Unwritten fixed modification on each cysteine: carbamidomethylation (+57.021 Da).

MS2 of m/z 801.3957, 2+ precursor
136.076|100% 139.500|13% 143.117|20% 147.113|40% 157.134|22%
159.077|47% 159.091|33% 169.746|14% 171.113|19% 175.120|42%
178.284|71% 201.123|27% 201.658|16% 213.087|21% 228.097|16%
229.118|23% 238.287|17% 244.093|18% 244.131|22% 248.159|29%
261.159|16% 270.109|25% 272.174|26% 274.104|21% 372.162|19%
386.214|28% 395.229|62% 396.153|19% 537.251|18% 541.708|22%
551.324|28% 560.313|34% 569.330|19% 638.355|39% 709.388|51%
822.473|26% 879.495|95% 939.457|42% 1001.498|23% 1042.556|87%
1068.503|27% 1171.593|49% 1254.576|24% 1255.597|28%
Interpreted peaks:
136.076,Imm-Y
143.117,internal GL-CO
147.113,y1
159.077,b2
171.113,internal GL
244.131,internal SGV
248.159,y2
395.229,y3
551.324,y5
638.355,y6
709.388,y7
822.473,y8
879.495,y9
1042.556,y10
1171.593,y11
First choice: SANGTEYGLASGVFTK
Conf.: almost certain
Mods: none
Molecular formula: C70H108N18O25
Calculated mass: 1600.7733 Da
Precursor error: +2.2 ppm
Backbone bonds with an ion: 11 of 15
Order not shown by the fragments: S1-A2, N3-T5, G12-V13

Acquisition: Coral skeleton with tissue was lysed in 5% SDS by brushing and tip sonication, then reduced (DTT), alkylated (CAA) and trypsin-digested on micro S-traps; label-free bottom-up LC-MS/MS on an Orbitrap Fusion Lumos. Sample details: organism: Colpophyllia natans; material: coral nubbin (tissue with skeleton). enzyme=trypsin. The instrument used was Orbitrap Fusion Lumos.